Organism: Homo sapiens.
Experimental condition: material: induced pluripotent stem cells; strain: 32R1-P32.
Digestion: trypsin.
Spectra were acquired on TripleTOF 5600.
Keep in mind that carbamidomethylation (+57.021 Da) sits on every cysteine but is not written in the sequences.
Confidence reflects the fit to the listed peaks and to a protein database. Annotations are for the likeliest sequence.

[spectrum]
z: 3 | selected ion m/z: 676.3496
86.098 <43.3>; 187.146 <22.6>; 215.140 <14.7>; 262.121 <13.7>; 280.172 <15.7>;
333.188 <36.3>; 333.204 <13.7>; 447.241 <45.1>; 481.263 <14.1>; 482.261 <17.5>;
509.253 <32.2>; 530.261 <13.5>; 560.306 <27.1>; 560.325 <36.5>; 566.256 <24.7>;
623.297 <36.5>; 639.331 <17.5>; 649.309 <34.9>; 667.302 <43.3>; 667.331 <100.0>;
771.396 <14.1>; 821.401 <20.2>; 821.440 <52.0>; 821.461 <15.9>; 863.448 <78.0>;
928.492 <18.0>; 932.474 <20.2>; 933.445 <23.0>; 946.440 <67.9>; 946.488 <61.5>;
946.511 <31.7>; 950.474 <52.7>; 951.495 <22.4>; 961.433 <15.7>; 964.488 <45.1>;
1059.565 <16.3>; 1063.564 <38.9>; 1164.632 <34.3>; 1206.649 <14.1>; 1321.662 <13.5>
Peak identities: 667.331 = b_6, 863.448 = b_8, 946.488 = b_9-H2O, 950.474 = y_7, 821.440 = y_6, 447.241 = y_3, 964.488 = b_9, 86.098 = Imm-L/I, 1063.564 = y_8, 560.325 = y_4, 333.188 = y_2, 649.309 = b_6-H2O, 1164.632 = y_9, 509.253 = b_4, 933.445 = y_7-NH3, 187.146 = int(TI-CO), 932.474 = y_7-H2O, 639.331 = a_6, 1059.565 = b_10-H2O, 215.140 = int(TI), 262.121 = int(NF)
Suggested sequence: [Gln->pyro-Glu]-QLFHGTPVTIENFLNWK
Conf.: high, 99%
Molecular formula: C97H139N23O25
Calculated monoisotopic mass: 2026.0312 Da
Precursor mass error: -2.1 ppm
Share of listed intensity explained: 65%
Cleavages seen: 9 of 16
Species: Homo sapiens
Order not fixed by the main ion series: Q1-H4, G5-T6, P7-V8, N12-F13, W16-K17